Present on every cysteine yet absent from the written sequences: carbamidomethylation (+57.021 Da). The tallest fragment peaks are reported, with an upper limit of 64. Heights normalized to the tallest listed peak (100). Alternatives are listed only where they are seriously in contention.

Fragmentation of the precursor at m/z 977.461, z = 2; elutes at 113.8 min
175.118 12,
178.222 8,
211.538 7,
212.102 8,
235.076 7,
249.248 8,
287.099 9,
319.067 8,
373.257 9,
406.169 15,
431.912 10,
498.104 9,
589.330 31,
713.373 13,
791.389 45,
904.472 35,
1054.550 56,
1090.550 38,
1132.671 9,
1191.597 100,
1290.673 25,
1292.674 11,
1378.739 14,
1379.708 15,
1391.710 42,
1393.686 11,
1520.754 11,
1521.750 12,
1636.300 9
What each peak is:
  175.118 y1
  373.257 y3
  589.330 y5
  791.389 y7
  904.472 y8
  1090.550 y9
  1191.597 y10
  1290.673 y11
  1391.710 y12
  1520.754 y13
  287.099 b3
  1521.750 y13 13C
Shortlist: {"GDNFETVTWLSDSEVVR": "high"}
Modifications: none
Formula: C85H128N22O31
Matched intensity: 63%
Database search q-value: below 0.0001
Taxon: Homo sapiens
Measured neutral mass: 1952.907 Da
Residues the ladder does not order: G1-N3, S11-D12, S13-E14

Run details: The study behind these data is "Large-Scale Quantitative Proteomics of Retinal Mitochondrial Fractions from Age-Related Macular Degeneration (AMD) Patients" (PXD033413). Taxonomy: Homo sapiens. Sample conditions: material: retinal pigment epithelium, organelle-enriched fraction; clinical group: no AMD (Minnesota Grading System stage 1). Digested with trypsin. Instrument for these spectra: Orbitrap Fusion Lumos.